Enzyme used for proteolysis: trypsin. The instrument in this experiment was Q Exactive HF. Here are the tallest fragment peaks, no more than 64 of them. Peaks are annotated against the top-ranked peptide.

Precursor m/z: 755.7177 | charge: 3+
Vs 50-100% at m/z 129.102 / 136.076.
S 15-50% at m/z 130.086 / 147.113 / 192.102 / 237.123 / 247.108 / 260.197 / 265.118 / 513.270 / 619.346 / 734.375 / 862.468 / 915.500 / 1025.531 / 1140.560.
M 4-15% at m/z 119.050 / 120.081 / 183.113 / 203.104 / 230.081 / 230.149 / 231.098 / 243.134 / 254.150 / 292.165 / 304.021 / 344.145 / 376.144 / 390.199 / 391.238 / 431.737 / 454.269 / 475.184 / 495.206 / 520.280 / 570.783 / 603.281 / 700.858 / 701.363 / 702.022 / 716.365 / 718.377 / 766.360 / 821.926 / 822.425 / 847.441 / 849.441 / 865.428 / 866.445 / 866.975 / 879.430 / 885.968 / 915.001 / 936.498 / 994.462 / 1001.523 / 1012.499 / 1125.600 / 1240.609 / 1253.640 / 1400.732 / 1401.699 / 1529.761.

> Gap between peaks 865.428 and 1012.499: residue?
A residue mass of 147.068, that of phenylalanine (F), matches the observed gap of 147.071.

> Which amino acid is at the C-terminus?
It is lysine (K).

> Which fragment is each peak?
147.11 -> y1 +K | 260.20 -> y2 +L | 391.24 -> y3 +M | 520.28 -> y4 +E | 619.35 -> y5 +V | 734.38 -> y6 +D | 862.47 -> y7 +K | 431.74 -> y7(2+) | 1025.53 -> y8 +Y | 513.27 -> y8(2+) | 1140.56 -> y9 +D | 570.78 -> y9(2+) | 1253.64 -> y10 +I | 700.86 -> y11(2+) +F | 1529.76 -> y12 +E | 821.93 -> y13(2+) +L | 885.97 -> y14(2+) +K | 936.50 -> y15(2+) +T | 701.36 -> y17(3+) +TE | 265.12 -> b2 +YT | 495.21 -> b4 +ET | 865.43 -> b7 +KLE | 1012.50 -> b8 +F | 1240.61 -> b10 +ID | 129.10 -> y1-H2O | 130.09 -> y1-NH3 | 716.37 -> y6-H2O | 247.11 -> b2-H2O | 718.38 -> b6-H2O | 994.46 -> b16-H2O(2+) | 237.12 -> a2 | 203.10 -> internal TE-CO | 230.15 -> internal TK | 231.10 -> internal TE | 243.13 -> internal LE | 292.17 -> internal YK | 344.15 -> internal DVE | 390.20 -> internal LEF | 475.18 -> internal DVEM | 120.08 -> imm F | 136.08 -> imm Y | 822.43 -> y13(2+) M+1

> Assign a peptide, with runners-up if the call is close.
YTETKLEFIDYKDVEMLK, probability 99%